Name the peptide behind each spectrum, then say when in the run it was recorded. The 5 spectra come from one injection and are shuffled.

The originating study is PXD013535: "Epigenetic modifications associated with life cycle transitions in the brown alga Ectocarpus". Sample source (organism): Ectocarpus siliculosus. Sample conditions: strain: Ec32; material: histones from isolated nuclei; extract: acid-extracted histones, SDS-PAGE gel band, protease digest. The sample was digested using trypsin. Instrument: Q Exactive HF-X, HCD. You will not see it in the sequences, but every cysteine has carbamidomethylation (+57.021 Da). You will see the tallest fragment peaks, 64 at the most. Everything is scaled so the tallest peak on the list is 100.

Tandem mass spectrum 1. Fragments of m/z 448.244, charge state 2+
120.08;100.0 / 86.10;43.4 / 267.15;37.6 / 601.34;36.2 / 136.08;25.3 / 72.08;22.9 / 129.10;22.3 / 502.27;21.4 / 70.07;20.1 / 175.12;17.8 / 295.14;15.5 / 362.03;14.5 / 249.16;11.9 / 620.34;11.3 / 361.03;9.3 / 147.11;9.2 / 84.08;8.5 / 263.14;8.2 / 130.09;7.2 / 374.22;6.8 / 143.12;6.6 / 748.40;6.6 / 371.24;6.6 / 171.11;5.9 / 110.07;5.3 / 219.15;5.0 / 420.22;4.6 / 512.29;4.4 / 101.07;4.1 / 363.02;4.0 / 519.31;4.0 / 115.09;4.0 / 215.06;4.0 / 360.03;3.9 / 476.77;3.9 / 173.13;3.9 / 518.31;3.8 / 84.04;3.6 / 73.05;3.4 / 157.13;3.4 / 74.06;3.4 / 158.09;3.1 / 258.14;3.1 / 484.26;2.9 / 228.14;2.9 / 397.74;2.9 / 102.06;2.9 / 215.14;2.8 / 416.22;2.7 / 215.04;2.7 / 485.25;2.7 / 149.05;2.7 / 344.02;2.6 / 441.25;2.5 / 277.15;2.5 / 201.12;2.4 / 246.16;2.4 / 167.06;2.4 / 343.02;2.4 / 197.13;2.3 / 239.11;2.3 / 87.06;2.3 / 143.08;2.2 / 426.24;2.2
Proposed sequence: FFVQQAR (99%)
Fragment matches:
120.08;100.0 (imm F) / 86.10;43.4 (?) / 267.15;37.6 (a_2) / 601.34;36.2 (y_5) / 136.08;25.3 (?) / 72.08;22.9 (imm V) / 129.10;22.3 (?) / 502.27;21.4 (y_4) / 70.07;20.1 (?) / 175.12;17.8 (y_1) / 295.14;15.5 (b_2) / 362.03;14.5 (?) / 249.16;11.9 (?) / 620.34;11.3 (?) / 361.03;9.3 (?) / 147.11;9.2 (?) / 84.08;8.5 (?) / 263.14;8.2 (?) / 130.09;7.2 (?) / 374.22;6.8 (y_3) / 143.12;6.6 (?) / 748.40;6.6 (y_6) / 371.24;6.6 (?) / 171.11;5.9 (?) / 110.07;5.3 (?) / 219.15;5.0 (?) / 420.22;4.6 (?) / 512.29;4.4 (?) / 101.07;4.1 (imm Q) / 363.02;4.0 (?) / 519.31;4.0 (?) / 115.09;4.0 (?) / 215.06;4.0 (?) / 360.03;3.9 (?) / 476.77;3.9 (?) / 173.13;3.9 (?) / 518.31;3.8 (?) / 84.04;3.6 (imm Q-NH3) / 73.05;3.4 (?) / 157.13;3.4 (?) / 74.06;3.4 (?) / 158.09;3.1 (y_1-NH3) / 258.14;3.1 (?) / 484.26;2.9 (y_4-H2O) / 228.14;2.9 (internal-VQ) / 397.74;2.9 (?) / 102.06;2.9 (?) / 215.14;2.8 (?) / 416.22;2.7 (?) / 215.04;2.7 (?) / 485.25;2.7 (y_4-NH3) / 149.05;2.7 (?) / 344.02;2.6 (?) / 441.25;2.5 (?) / 277.15;2.5 (?) / 201.12;2.4 (?) / 246.16;2.4 (y_2) / 167.06;2.4 (?) / 343.02;2.4 (?) / 197.13;2.3 (?) / 239.11;2.3 (?) / 87.06;2.3 (?) / 143.08;2.2 (?) / 426.24;2.2 (?)
tR = 36.7 min

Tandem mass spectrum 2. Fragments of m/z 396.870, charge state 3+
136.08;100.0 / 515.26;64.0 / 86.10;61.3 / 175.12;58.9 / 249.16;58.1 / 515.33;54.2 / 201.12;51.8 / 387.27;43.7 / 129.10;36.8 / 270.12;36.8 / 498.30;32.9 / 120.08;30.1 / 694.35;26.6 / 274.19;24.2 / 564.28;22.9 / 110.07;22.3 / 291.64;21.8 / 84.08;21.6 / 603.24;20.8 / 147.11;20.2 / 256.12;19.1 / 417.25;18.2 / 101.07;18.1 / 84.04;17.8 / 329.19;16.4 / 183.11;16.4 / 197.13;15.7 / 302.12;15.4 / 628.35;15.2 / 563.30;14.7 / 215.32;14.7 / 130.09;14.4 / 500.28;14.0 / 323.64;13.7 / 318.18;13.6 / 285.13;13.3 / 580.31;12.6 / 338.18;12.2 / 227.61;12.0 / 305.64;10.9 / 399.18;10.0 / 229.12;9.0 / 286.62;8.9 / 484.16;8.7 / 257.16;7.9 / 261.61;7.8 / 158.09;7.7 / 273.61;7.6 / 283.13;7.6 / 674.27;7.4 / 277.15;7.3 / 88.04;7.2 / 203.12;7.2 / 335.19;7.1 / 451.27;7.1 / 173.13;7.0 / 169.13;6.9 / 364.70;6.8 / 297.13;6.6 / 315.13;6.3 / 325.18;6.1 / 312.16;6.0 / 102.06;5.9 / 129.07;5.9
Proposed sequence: FHNM(+15.99)GAQLVR (99%)
Fragment matches:
136.08;100.0 (?) / 515.26;64.0 (?) / 86.10;61.3 (imm L/I) / 175.12;58.9 (y_1) / 249.16;58.1 (?) / 515.33;54.2 (y_4) / 201.12;51.8 (?) / 387.27;43.7 (y_3) / 129.10;36.8 (?) / 270.12;36.8 (?) / 498.30;32.9 (y_4-NH3) / 120.08;30.1 (imm F) / 694.35;26.6 (?) / 274.19;24.2 (y_2) / 564.28;22.9 (?) / 110.07;22.3 (imm H) / 291.64;21.8 (?) / 84.08;21.6 (?) / 603.24;20.8 (b_5) / 147.11;20.2 (?) / 256.12;19.1 (?) / 417.25;18.2 (?) / 101.07;18.1 (imm Q) / 84.04;17.8 (imm Q-NH3) / 329.19;16.4 (?) / 183.11;16.4 (?) / 197.13;15.7 (?) / 302.12;15.4 (b_5^2+) / 628.35;15.2 (?) / 563.30;14.7 (?) / 215.32;14.7 (?) / 130.09;14.4 (?) / 500.28;14.0 (?) / 323.64;13.7 (?) / 318.18;13.6 (?) / 285.13;13.3 (b_2) / 580.31;12.6 (?) / 338.18;12.2 (?) / 227.61;12.0 (?) / 305.64;10.9 (?) / 399.18;10.0 (b_3) / 229.12;9.0 (?) / 286.62;8.9 (?) / 484.16;8.7 (?) / 257.16;7.9 (y_2-NH3) / 261.61;7.8 (?) / 158.09;7.7 (y_1-NH3) / 273.61;7.6 (b_4^2+) / 283.13;7.6 (?) / 674.27;7.4 (b_6) / 277.15;7.3 (?) / 88.04;7.2 (?) / 203.12;7.2 (?) / 335.19;7.1 (?) / 451.27;7.1 (?) / 173.13;7.0 (?) / 169.13;6.9 (?) / 364.70;6.8 (?) / 297.13;6.6 (?) / 315.13;6.3 (?) / 325.18;6.1 (?) / 312.16;6.0 (?) / 102.06;5.9 (?) / 129.07;5.9 (?)
tR = 26.5 min

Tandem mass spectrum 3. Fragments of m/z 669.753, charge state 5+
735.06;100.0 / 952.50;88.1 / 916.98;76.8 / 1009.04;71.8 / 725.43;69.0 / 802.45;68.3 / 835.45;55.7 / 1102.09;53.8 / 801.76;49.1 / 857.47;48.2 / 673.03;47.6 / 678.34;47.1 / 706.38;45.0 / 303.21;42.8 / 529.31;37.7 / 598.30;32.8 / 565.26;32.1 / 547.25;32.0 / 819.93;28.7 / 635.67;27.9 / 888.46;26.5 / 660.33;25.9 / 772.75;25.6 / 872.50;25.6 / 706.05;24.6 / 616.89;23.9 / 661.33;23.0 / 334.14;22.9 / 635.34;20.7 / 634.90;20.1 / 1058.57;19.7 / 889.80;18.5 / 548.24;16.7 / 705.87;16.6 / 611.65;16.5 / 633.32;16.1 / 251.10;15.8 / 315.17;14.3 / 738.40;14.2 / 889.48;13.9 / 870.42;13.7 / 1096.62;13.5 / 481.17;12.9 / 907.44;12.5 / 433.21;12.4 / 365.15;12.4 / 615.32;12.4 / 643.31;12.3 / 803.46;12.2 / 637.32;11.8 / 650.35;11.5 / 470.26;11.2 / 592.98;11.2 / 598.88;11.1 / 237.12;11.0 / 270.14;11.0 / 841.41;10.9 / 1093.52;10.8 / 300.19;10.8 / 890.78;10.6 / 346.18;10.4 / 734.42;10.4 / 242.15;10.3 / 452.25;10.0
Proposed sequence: LSYSNLYTSISVLAGHYASYGPKFPVPEKR (99%)
Fragment matches:
735.06;100.0 (y_20^3+) / 952.50;88.1 (y_17^2+) / 916.98;76.8 (y_16^2+) / 1009.04;71.8 (y_18^2+) / 725.43;69.0 (y_6) / 802.45;68.3 (?) / 835.45;55.7 (y_23^3+) / 1102.09;53.8 (y_20^2+) / 801.76;49.1 (y_22^3+) / 857.47;48.2 (?) / 673.03;47.6 (y_18^3+) / 678.34;47.1 (b_6) / 706.38;45.0 (y_19^3+ isotope) / 303.21;42.8 (y_2) / 529.31;37.7 (y_4) / 598.30;32.8 (?) / 565.26;32.1 (b_5) / 547.25;32.0 (b_5-H2O) / 819.93;28.7 (y_14^2+) / 635.67;27.9 (y_17^3+ isotope) / 888.46;26.5 (y_15^2+) / 660.33;25.9 (b_6-H2O) / 772.75;25.6 (y_21^3+) / 872.50;25.6 (y_7) / 706.05;24.6 (y_19^3+) / 616.89;23.9 (?) / 661.33;23.0 (b_6-NH3) / 334.14;22.9 (?) / 635.34;20.7 (y_17^3+) / 634.90;20.1 (?) / 1058.57;19.7 (y_19^2+) / 889.80;18.5 (y_24^3+) / 548.24;16.7 (b_5-NH3) / 705.87;16.6 (?) / 611.65;16.5 (y_16^3+) / 633.32;16.1 (?) / 251.10;15.8 (internal-SY) / 315.17;14.3 (internal-SNL) / 738.40;14.2 (y_13^2+) / 889.48;13.9 (?) / 870.42;13.7 (?) / 1096.62;13.5 (?) / 481.17;12.9 (?) / 907.44;12.5 (?) / 433.21;12.4 (b_4-H2O) / 365.15;12.4 (internal-YSN) / 615.32;12.4 (?) / 643.31;12.3 (?) / 803.46;12.2 (?) / 637.32;11.8 (?) / 650.35;11.5 (a_6) / 470.26;11.2 (?) / 592.98;11.2 (?) / 598.88;11.1 (?) / 237.12;11.0 (?) / 270.14;11.0 (?) / 841.41;10.9 (b_7) / 1093.52;10.8 (?) / 300.19;10.8 (internal-ISV) / 890.78;10.6 (?) / 346.18;10.4 (b_3-H2O) / 734.42;10.4 (?) / 242.15;10.3 (internal-LAG) / 452.25;10.0 (?)
tR = 82.7 min

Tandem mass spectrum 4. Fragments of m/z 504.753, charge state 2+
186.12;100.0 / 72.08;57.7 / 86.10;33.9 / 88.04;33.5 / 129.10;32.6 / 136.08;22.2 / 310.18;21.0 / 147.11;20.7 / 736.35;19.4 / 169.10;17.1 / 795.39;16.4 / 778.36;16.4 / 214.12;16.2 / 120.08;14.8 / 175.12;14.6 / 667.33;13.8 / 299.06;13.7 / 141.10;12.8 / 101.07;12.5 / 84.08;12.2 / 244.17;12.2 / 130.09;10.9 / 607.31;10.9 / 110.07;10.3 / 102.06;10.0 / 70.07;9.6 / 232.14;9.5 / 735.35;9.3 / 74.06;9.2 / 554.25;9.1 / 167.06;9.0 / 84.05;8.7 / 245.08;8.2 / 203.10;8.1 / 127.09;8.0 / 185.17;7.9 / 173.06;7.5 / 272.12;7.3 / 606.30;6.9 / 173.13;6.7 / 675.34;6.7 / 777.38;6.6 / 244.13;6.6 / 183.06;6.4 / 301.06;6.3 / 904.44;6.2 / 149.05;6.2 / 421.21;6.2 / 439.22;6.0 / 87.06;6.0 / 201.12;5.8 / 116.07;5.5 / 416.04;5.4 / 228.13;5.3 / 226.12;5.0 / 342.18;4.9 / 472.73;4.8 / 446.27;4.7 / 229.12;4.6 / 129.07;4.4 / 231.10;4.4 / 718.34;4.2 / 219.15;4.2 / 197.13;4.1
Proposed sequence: NVQLDEYK (99%)
Fragment matches:
186.12;100.0 (a_2) / 72.08;57.7 (imm V) / 86.10;33.9 (imm L/I) / 88.04;33.5 (imm D) / 129.10;32.6 (y_1-H2O) / 136.08;22.2 (imm Y) / 310.18;21.0 (y_2) / 147.11;20.7 (y_1) / 736.35;19.4 (?) / 169.10;17.1 (?) / 795.39;16.4 (y_6) / 778.36;16.4 (y_6-NH3) / 214.12;16.2 (b_2) / 120.08;14.8 (?) / 175.12;14.6 (?) / 667.33;13.8 (y_5) / 299.06;13.7 (?) / 141.10;12.8 (?) / 101.07;12.5 (imm Q) / 84.08;12.2 (imm K-NH3) / 244.17;12.2 (?) / 130.09;10.9 (y_1-NH3) / 607.31;10.9 (?) / 110.07;10.3 (?) / 102.06;10.0 (imm E) / 70.07;9.6 (?) / 232.14;9.5 (?) / 735.35;9.3 (?) / 74.06;9.2 (?) / 554.25;9.1 (y_4) / 167.06;9.0 (?) / 84.05;8.7 (imm E-H2O) / 245.08;8.2 (internal-DE) / 203.10;8.1 (?) / 127.09;8.0 (?) / 185.17;7.9 (?) / 173.06;7.5 (?) / 272.12;7.3 (?) / 606.30;6.9 (?) / 173.13;6.7 (?) / 675.34;6.7 (?) / 777.38;6.6 (y_6-H2O) / 244.13;6.6 (?) / 183.06;6.4 (?) / 301.06;6.3 (?) / 904.44;6.2 (?) / 149.05;6.2 (?) / 421.21;6.2 (y_3-H2O) / 439.22;6.0 (y_3) / 87.06;6.0 (a_1) / 201.12;5.8 (internal-LD-CO) / 116.07;5.5 (?) / 416.04;5.4 (?) / 228.13;5.3 (internal-VQ) / 226.12;5.0 (?) / 342.18;4.9 (b_3) / 472.73;4.8 (?) / 446.27;4.7 (?) / 229.12;4.6 (internal-LD) / 129.07;4.4 (?) / 231.10;4.4 (?) / 718.34;4.2 (?) / 219.15;4.2 (?) / 197.13;4.1 (?)
tR = 35.6 min

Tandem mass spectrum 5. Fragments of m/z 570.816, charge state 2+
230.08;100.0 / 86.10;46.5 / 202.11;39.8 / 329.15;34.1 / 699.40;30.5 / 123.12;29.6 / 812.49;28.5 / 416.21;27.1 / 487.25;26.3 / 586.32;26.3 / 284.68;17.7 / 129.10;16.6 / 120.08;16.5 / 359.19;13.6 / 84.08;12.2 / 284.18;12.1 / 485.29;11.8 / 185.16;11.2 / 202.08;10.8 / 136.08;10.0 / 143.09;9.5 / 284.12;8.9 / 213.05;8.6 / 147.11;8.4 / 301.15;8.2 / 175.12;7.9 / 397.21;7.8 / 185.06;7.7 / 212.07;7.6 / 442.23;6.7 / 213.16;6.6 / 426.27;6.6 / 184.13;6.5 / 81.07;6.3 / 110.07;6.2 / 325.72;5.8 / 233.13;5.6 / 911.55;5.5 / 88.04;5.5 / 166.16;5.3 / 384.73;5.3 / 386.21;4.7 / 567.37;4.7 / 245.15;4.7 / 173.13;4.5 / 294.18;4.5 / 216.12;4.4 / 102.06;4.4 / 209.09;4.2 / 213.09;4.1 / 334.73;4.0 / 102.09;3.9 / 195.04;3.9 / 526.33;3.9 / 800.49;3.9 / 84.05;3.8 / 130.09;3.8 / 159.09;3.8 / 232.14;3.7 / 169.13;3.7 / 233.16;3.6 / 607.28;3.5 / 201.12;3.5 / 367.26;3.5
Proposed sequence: DNVLLVAGPDK (99%)
Fragment matches:
230.08;100.0 (b_2) / 86.10;46.5 (imm L/I) / 202.11;39.8 (?) / 329.15;34.1 (b_3) / 699.40;30.5 (y_7) / 123.12;29.6 (?) / 812.49;28.5 (y_8) / 416.21;27.1 (y_4) / 487.25;26.3 (y_5) / 586.32;26.3 (y_6) / 284.68;17.7 (?) / 129.10;16.6 (y_1-H2O) / 120.08;16.5 (?) / 359.19;13.6 (y_3) / 84.08;12.2 (imm K-NH3) / 284.18;12.1 (?) / 485.29;11.8 (?) / 185.16;11.2 (internal-VL-CO) / 202.08;10.8 (a_2) / 136.08;10.0 (?) / 143.09;9.5 (?) / 284.12;8.9 (?) / 213.05;8.6 (b_2-NH3) / 147.11;8.4 (y_1) / 301.15;8.2 (a_3) / 175.12;7.9 (?) / 397.21;7.8 (?) / 185.06;7.7 (?) / 212.07;7.6 (b_2-H2O) / 442.23;6.7 (b_4) / 213.16;6.6 (internal-VL) / 426.27;6.6 (?) / 184.13;6.5 (?) / 81.07;6.3 (?) / 110.07;6.2 (?) / 325.72;5.8 (?) / 233.13;5.6 (?) / 911.55;5.5 (y_9) / 88.04;5.5 (a_1) / 166.16;5.3 (?) / 384.73;5.3 (?) / 386.21;4.7 (?) / 567.37;4.7 (?) / 245.15;4.7 (?) / 173.13;4.5 (?) / 294.18;4.5 (?) / 216.12;4.4 (?) / 102.06;4.4 (?) / 209.09;4.2 (?) / 213.09;4.1 (internal-PD) / 334.73;4.0 (?) / 102.09;3.9 (?) / 195.04;3.9 (?) / 526.33;3.9 (?) / 800.49;3.9 (?) / 84.05;3.8 (?) / 130.09;3.8 (y_1-NH3) / 159.09;3.8 (?) / 232.14;3.7 (?) / 169.13;3.7 (?) / 233.16;3.6 (?) / 607.28;3.5 (?) / 201.12;3.5 (?) / 367.26;3.5 (?)
tR = 56.9 min